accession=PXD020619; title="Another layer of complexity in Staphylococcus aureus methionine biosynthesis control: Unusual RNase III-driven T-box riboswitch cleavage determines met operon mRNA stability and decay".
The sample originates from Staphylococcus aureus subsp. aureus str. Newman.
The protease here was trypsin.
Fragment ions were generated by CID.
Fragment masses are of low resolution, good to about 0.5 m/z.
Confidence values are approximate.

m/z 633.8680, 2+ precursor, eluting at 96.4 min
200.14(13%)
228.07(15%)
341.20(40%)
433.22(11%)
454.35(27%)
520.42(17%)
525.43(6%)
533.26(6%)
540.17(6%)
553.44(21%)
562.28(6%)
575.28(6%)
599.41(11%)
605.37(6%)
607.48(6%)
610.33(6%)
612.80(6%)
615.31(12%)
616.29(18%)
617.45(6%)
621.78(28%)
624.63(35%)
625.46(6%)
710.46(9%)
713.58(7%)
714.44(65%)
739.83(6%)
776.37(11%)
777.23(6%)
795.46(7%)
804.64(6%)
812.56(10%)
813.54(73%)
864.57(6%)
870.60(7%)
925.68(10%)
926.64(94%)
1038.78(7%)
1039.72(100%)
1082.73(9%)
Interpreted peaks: y5 = 599.41 | y6 = 714.44 | y7 = 813.54 | y8 = 926.64 | y9 = 1039.72 | y9^2 = 520.42 | b2 = 228.07 | b3 = 341.20 | b4 = 454.35 | b5 = 553.44 | b8 = 870.60 | b10 = 1082.73 | y7-H2O = 795.46 | a2 = 200.14 | a5 = 525.43 | parent-H2O^2 = 624.63
Rank 1: NIILVDDSIVR[Label:13C(6)15N(4)] (99%)
Modified residues: a heavy SILAC label on R11 | Monoisotopic mass: 1265.7219 Da | Error: -0.3 ppm | Matched intensity: 72% | Bond coverage: 7 of 10 | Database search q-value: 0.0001 | Protein: Amidophosphoribosyltransferase (purF, P65831) | Position in protein: 351-361 | Observed mass: 1265.721 Da | Stretches of unproven order: N1-I2, D7-S8, I9-V10